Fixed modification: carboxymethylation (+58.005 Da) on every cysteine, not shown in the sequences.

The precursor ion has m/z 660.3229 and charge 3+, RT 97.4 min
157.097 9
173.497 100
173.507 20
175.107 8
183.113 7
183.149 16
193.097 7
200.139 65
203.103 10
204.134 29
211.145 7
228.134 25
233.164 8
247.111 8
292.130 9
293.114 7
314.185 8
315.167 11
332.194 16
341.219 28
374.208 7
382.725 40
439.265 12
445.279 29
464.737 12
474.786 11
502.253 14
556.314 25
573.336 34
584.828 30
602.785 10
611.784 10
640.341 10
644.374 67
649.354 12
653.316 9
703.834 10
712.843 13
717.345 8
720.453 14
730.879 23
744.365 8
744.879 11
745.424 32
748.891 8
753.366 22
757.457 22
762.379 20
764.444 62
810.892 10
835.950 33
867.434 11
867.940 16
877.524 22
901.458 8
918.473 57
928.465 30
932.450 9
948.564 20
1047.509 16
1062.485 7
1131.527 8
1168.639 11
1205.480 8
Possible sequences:
* NLLFNDNTECLAQLQGK [0.99]
Modified residues: only the fixed ones | Explained intensity: 37% | Backbone bonds with an ion: 10 of 16 | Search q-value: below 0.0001 | Order not fixed by the main ion series: N1-L2, F4-T8, G16-K17
Annotated peaks:
- 204.13: y(2)
- 332.19: y(3)
- 445.28: y(4)
- 573.34: y(5)
- 644.37: y(6)
- 757.46: y(7)
- 918.47: y(8)
- 1047.51: y(9)
- 228.13: b(2)
- 341.22: b(3)
- 932.45: b(8)
- 314.19: y(3)-H2O
- 315.17: y(3)-NH3
- 556.31: y(5)-NH3
- 1131.53: y(10)-NH3
- 1205.48: b(10)-NH3
- 200.14: a(2)

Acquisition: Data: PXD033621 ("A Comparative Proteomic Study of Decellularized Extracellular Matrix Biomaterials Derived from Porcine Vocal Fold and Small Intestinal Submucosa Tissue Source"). Species of origin: Sus scrofa. The sample: material: vocal fold; treatment: native (not decellularized). Proteolysis was carried out with trypsin. The instrument in this experiment was Orbitrap Fusion.